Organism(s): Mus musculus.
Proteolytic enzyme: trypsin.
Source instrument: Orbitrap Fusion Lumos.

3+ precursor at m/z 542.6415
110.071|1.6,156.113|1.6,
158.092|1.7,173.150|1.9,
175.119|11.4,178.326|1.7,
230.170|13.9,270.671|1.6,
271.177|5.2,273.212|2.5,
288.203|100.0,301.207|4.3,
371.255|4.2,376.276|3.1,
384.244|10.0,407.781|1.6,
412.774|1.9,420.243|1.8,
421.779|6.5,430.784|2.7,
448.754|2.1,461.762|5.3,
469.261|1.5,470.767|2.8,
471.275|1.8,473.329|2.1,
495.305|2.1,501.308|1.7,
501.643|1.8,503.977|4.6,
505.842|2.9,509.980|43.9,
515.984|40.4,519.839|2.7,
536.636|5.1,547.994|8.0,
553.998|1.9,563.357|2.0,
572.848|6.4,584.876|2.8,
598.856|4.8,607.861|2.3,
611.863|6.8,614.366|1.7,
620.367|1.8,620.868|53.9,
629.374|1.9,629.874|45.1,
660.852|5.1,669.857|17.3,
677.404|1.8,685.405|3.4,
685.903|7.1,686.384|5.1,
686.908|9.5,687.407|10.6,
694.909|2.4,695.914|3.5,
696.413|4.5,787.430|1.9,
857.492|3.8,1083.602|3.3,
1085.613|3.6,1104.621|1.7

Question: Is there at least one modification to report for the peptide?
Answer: Yes, the peptide bears a TMT 6/10/11-plex tag on the N-terminus, phosphorylation on T2 and a TMT 6/10/11-plex tag on K3.

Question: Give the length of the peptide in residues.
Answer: 10 residues.

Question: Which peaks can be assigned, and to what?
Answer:
y1	175.119
y2	288.203
y6	686.384
y7	787.430
y8++	572.848
b1	301.207
b3++	420.243
b4++	470.767
b8++	669.857
y1-NH3	158.092
y2-NH3	271.177
y9-H3PO4++	614.366
b2-H3PO4	384.244
b3-H3PO4++	371.255
b4-H3PO4++	421.779
b4-H2O++	461.762
b6-H3PO4++	519.839
b7-H3PO4++	563.357
b8-H3PO4++	620.868
b8-H2O++	660.852
a1	273.212
parent-H3PO4+++	509.980
parent-H2O+++	536.636
whole tag	230.170

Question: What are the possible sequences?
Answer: [+229.1629]-AT[+79.9663]K[+229.1629]TPVSDLR (confidence 99%)

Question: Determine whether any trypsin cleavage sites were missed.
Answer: Number missed: 1, directly after K3.

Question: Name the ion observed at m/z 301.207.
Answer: You are looking at b1 at m/z 301.207, which corresponds to the first residue (A), charge 1+.